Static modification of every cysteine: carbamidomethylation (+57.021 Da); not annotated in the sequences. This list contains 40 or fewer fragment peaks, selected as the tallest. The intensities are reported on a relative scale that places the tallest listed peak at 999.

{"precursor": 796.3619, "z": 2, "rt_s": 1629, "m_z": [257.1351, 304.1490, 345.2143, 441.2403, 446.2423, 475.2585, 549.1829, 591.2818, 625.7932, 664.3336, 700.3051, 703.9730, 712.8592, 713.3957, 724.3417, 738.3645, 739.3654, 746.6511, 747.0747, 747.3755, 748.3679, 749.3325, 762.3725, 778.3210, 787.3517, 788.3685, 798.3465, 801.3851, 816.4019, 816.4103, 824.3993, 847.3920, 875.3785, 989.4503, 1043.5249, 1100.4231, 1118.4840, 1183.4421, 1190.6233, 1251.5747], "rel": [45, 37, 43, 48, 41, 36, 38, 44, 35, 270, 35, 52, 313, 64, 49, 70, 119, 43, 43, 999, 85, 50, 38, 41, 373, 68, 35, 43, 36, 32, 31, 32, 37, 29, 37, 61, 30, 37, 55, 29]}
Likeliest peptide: S[+79.9663]PHFQVVNEETPK
Reliability: firm
PTMs: phosphorylation on S1
Error: +0.8 ppm
Backbone bonds with an ion: 8 of 12
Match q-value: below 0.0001
From protein: Rab GTPase-activating protein 1 (RABGAP1, Q9Y3P9)
Fragment ions: 345.2143 (y3 +TPK) | 816.4103 (y7) | 1043.5249 (y9 +QV) | 1190.6233 (y10 +F) | 664.3336 (y11(2+) +H) | 712.8592 (y12(2+) +P) | 549.1829 (b4) | 875.3785 (b7 +QVV) | 1118.4840 (b9 +NE) | 700.3051 (y6-NH3) | 625.7932 (b11-H3PO4(2+)) | 747.3755 (parent-H3PO4(2+)) | 787.3517 (parent-H2O(2+))

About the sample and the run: Source species: Homo sapiens. Experimental condition: strain: HEK293T; material: cell lysate; extract: TiO2 phosphopeptide enrichment. The digest was prepared with trypsin.